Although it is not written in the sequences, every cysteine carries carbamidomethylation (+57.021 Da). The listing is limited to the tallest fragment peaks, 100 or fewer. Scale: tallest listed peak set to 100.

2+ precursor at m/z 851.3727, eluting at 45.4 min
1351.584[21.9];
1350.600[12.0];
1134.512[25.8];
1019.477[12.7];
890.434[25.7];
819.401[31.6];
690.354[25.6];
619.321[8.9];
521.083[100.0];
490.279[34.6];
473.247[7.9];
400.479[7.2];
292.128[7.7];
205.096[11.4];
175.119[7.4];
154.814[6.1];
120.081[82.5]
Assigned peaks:
mz,ion
120.081,imm. F
490.279,y4
819.401,y7
1134.512,y10
890.434,y8
690.354,y6
1019.477,y9
1350.600,y12
205.096,b2
619.321,y5
473.247,y4-NH3
292.128,GFS internal
175.119,y1
Top hit: FGFSEDEAEAEPFAR
Probability: 99%
Molecular formula: C76H104N18O27
Precursor mass error: -0.6 ppm
Intensity explained: 68%
Bonds covered: 10 of 14
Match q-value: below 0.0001
Observed mass: 1700.731 Da

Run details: Sample: Caulobacter vibrioides. Sample details: strain: NA1000 derivative; material: cells; extract: anti-FLAG co-immunoprecipitation after formaldehyde crosslinking. Digestion was done with trypsin. Note that the data were acquired on Q Exactive Plus with HCD fragmentation.